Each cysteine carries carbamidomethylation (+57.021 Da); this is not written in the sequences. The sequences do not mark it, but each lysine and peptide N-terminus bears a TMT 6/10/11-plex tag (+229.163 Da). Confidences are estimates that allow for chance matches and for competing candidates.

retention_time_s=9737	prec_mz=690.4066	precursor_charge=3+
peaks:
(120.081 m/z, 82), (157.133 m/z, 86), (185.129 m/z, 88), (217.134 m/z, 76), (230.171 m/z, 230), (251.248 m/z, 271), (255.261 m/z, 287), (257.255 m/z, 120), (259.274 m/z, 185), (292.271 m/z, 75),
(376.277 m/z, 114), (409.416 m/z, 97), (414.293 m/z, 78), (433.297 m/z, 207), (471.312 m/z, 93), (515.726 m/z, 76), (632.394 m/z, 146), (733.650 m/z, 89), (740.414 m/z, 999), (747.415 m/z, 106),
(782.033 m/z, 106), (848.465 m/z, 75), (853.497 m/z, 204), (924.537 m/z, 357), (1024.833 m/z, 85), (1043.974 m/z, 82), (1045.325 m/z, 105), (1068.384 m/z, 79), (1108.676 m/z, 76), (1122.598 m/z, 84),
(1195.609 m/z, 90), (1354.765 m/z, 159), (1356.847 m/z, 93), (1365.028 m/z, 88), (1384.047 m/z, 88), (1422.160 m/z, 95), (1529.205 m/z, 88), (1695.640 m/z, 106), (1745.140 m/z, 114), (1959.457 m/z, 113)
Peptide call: LAGPGDIAIALTDAQGK
P(correct): 0.99
Lower-ranked matches: n/a
Modifications: only the fixed ones
Calculated mass: 2068.1934 Da
Precursor error: +2.2 ppm
Matched intensity: 48%
Observed mass: 2068.198 Da
Order not fixed by the main ion series: L1-A2, P4-D6, I9-L11, A14-Q15
Fragment annotation:
int. IA-CO	157.133
int. IA	185.129
intact tag	230.171
y1	376.277
b2	414.293
y2	433.297
b3	471.312
y4	632.394
b6	740.414
y5	747.415
y6	848.465
b7	853.497
b8	924.537

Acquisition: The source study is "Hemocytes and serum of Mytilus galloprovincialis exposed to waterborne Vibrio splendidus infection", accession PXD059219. Sample: Mytilus galloprovincialis. Sample conditions: run type: fraction series; material: hemocytes; tmt mix: 5 control and 5 Vibrio splendidus infected pools; fraction: high pH fraction 6. The digesting enzyme was trypsin. Mass spectrometer used: LTQ Orbitrap Elite.